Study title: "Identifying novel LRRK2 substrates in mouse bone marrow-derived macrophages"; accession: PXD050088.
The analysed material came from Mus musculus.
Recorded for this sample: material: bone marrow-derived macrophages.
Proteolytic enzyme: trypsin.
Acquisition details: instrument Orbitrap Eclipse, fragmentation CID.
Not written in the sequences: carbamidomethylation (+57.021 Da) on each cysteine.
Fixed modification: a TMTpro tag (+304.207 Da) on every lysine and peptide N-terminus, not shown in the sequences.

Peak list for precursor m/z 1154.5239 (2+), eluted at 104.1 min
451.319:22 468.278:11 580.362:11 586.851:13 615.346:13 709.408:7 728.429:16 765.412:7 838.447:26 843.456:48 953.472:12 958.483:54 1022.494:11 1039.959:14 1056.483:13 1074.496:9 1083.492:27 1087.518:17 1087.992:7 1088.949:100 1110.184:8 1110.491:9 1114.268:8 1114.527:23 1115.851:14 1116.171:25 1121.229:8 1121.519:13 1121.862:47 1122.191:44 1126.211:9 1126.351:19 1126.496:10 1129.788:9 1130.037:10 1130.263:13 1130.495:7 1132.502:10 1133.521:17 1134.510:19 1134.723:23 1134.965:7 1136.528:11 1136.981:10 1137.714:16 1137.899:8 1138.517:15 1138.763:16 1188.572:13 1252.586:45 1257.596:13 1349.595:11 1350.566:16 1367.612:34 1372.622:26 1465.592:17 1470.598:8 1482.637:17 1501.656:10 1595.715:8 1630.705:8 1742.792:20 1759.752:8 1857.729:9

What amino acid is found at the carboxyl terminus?
Lysine, i.e. K.

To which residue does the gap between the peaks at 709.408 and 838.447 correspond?
Peak-to-peak difference 129.039; matches glutamate (E), residue mass 129.043.

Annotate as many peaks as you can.
451.319 [y1], 468.278 [b1], 580.362 [y2], 615.346 [b2], 709.408 [y3], 728.429 [b3], 838.447 [y4], 843.456 [b4], 953.472 [y5], 958.483 [b5], 1022.494 [y6-H3PO4], 1188.572 [b7], 1252.586 [y8-H3PO4], 1257.596 [b8-H3PO4], 1350.566 [y8], 1367.612 [y9-H3PO4], 1372.622 [b9-H3PO4], 1465.592 [y9], 1470.598 [b9], 1482.637 [y10-H3PO4], 1501.656 [b10-H3PO4], 1595.715 [y11-H3PO4], 1630.705 [b11-H3PO4], 1742.792 [y12-H3PO4], 1759.752 [b12-H3PO4], 1857.729 [b12]

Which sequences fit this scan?
YFIDDTES(+79.97)DEEEK
Est. probability: 0.99

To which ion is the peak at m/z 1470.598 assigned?
m/z 1470.598 represents b9, namely the first 9 residues (YFIDDTESD), charge 1+.